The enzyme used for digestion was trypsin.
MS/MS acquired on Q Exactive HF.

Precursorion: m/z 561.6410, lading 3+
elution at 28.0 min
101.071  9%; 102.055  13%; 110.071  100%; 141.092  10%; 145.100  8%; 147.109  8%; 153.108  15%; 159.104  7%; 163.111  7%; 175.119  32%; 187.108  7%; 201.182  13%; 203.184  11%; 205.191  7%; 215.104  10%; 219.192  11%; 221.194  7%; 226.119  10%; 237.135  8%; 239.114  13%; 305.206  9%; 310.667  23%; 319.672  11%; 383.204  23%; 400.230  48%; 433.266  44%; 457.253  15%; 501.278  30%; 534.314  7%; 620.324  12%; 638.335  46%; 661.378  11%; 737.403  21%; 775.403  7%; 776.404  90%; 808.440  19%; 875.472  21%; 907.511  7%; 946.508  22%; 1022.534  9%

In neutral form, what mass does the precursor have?
Result 1681.901 Da; calc: (m/z − 1.00728) × 3.

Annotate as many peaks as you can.
y1 (175.119); y3 (400.230); y4 (501.278); y5 (638.335); y5 2+ (319.672); y6 (737.403); y7 (808.440); y8 (907.511); y9 (1022.534); b1 (433.266); b3 (661.378); b4 (776.404); b5 (875.472); b6 (946.508); y3-NH3 (383.204); y5-H2O (620.324); y5-H2O 2+ (310.667); a2 (534.314); int. VD-CO (187.108); int. VD (215.104); int. PQ (226.119); int. VH (237.135); int. HT (239.114); immonium Q (101.071); immonium E (102.055); immonium H (110.071)

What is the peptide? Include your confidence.
[iTRAQ8plex]-QEVDVAVHTPQR
Confidence in the match: 99%
Also possible: nothing close

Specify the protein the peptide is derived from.
Laminin subunit alpha-5 (A0A8C2PAL0), residues 1073 to 1084 (not unique: other genes encoding it, 1).

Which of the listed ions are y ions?
y1, y3, y4, y5, y6, y7, y8 and y9.